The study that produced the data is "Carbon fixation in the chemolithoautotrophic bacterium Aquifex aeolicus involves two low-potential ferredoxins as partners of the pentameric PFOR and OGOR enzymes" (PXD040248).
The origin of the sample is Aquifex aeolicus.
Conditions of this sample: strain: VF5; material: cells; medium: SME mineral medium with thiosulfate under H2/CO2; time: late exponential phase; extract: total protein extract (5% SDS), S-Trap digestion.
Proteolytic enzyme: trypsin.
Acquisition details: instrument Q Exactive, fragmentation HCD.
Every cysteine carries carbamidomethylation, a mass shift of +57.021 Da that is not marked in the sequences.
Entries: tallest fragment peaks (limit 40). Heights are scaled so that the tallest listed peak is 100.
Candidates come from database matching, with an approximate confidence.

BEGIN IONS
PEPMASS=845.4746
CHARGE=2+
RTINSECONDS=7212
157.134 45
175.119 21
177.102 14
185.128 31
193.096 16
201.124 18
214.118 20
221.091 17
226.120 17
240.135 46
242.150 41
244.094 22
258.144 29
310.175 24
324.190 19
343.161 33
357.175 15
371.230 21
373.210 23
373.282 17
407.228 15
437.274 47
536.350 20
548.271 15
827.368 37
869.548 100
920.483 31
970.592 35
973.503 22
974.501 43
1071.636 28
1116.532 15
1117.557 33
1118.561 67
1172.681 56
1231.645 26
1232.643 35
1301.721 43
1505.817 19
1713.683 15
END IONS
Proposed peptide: AIGFETTTPQTAVLIK [0.99]
PTMs: none
Elemental formula: C77H128N18O24
Calculated mass: 1688.9349 Da
Share of listed intensity explained: 35%
Cleavages seen: 8 of 15
Protein match: Hydrogenase expression/formation protein HypD (hypD, O67225)
Location: 146-161
Observed mass: 1688.935 Da
Cleavage: one end was not made by the enzyme
Annotated peaks:
ion	m/z
y3	373.28
y8	869.55
y9	970.59
y10	1071.64
y11	1172.68
y12	1301.72
y14	1505.82
b2	185.13
b3	242.15
a2	157.13